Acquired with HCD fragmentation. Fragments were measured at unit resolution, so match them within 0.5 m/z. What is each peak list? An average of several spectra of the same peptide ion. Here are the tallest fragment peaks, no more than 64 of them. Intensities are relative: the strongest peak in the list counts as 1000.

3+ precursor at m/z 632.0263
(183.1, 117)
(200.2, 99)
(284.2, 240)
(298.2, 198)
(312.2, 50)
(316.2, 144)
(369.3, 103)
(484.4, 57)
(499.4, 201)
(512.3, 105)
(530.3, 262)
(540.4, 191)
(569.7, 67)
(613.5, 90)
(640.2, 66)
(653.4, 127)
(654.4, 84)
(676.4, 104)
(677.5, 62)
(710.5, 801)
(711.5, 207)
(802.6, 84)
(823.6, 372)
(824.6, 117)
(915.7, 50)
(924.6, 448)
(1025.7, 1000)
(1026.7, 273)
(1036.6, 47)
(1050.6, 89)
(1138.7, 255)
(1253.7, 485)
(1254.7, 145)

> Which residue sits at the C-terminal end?
Arginine, R.

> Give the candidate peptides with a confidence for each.
IIIDSVDITTIGLHDLR (confidence 0.99)

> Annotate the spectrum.
y4 (540.4), y5 (653.4), y6 (710.5), y7 (823.6), y8 (924.6), y9 (1025.7), y10 (1138.7), y10(2+) (569.7), y11 (1253.7), a3 (312.2), a6 (613.5), y6+i (711.5), y7+i (824.6), y9+i (1026.7), y11+i (1254.7)

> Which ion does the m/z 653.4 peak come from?
Peak at m/z 653.4, assigned y5: the last 5 residues (LHDLR), charge 1+.

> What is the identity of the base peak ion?
The peak at m/z 1025.7 is assigned to y9, which represents the last 9 residues (TTIGLHDLR), charge 1+.